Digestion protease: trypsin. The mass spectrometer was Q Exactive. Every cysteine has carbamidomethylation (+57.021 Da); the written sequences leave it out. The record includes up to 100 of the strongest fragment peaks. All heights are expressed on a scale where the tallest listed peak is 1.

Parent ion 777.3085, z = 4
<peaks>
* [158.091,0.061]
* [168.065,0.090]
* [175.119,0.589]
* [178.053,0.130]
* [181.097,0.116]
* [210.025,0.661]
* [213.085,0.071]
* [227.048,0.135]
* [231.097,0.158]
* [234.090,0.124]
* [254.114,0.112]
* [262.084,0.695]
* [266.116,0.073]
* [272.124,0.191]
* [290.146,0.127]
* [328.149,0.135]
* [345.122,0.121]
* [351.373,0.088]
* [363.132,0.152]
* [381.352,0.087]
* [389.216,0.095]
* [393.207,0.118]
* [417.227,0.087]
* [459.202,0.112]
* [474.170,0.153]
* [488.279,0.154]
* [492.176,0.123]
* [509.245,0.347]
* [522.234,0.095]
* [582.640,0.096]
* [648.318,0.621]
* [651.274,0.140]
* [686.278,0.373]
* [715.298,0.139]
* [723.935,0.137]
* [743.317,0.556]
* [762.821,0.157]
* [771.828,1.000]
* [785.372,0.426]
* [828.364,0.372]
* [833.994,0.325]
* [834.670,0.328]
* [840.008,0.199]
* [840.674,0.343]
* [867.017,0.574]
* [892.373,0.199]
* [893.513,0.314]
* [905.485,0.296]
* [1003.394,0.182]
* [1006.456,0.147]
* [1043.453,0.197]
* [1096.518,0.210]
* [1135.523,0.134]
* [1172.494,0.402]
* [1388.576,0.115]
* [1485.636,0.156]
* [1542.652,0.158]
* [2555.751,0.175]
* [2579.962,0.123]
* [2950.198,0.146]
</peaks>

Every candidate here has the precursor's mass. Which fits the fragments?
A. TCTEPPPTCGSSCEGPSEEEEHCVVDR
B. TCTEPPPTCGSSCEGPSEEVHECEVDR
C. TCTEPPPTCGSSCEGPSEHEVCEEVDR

Answer: A (TCTEPPPTCGSSCEGPSEEEEHCVVDR).

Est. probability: 0.99
Peak annotations: y1 at 175.119; y2 at 290.146; y3 at 389.216; y4 at 488.279; y5 at 648.318; y6 at 785.372; y8 at 1043.453; y8^2 at 522.234; y9 at 1172.494; y10^2 at 651.274; y11 at 1388.576; y12 at 1485.636; y12^2 at 743.317; y13 at 1542.652; y13^2 at 771.828; y17^2 at 1003.394; y22^3 at 840.008; b2 at 262.084; b3 at 363.132; b4 at 492.176; b6 at 686.278; y1-17 at 158.091; y13-18^2 at 762.821; b3-18 at 345.122; b4-18 at 474.170; a2 at 234.090; TE-18 internal at 213.085; TE internal at 231.097; TEP internal at 328.149